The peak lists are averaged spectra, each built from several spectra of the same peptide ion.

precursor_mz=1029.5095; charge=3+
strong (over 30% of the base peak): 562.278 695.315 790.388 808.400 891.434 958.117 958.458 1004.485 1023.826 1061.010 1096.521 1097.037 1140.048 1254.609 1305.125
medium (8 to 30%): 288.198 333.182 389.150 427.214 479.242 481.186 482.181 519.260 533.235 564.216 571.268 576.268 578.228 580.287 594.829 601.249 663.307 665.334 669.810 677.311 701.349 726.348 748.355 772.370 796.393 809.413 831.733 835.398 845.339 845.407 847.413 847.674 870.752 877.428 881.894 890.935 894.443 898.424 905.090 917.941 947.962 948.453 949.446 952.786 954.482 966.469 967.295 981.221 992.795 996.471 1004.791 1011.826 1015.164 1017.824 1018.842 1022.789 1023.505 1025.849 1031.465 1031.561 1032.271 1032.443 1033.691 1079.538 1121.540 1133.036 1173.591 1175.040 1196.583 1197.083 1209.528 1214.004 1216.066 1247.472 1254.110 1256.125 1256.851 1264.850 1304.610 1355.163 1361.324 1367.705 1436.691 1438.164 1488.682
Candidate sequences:
- TIYTTDISAINLNTDLYGSHPVYMDLR, probability 90%
Elemental formula: C137H212N34O45S; Monoisotopic mass: 3085.5067 Da; Share of listed intensity explained: 58%; Residues whose order the peaks leave open: T1-I2, N11-L12, N13-P21, V22-D25, L26-R27
Labelled peaks: 1140.048 (y20^2+); 958.458 (y25^3+ 13C); 808.400 (b7); 1004.485 (y17^2+); 695.315 (b6); 1023.826 (parent-NH3^3+); 790.388 (b7-H2O); 1097.037 (y19^2+ 13C); 562.278 (b5-H2O); 1254.609 (y22^2+ 13C); 1061.010 (y18^2+); 958.117 (y25^3+); 1096.521 (y19^2+); 1197.083 (y21^2+ 13C); 1436.691 (y25^2+); 1355.163 (y24^2+); 481.186 (internal YTTD); 809.413 (b7 13C); 479.242 (b4); 966.469 (b9); 580.287 (b5); 1254.110 (y22^2+); 677.311 (b6-H2O); 1196.583 (y21^2+); 796.393 (y6); 949.446 (b9-H2O 13C); 1079.538 (b10); 948.453 (b9-H2O); 482.181 (internal YTTD 13C); 288.198 (y2); 1304.610 (y23^2+); 890.935 (y15^2+); 1023.505 (parent-H2O^3+); 881.894 (y15-H2O^2+); 877.428 (b8-H2O)

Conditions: The sample was obtained from Zea mays. Which fragmentation method? CID.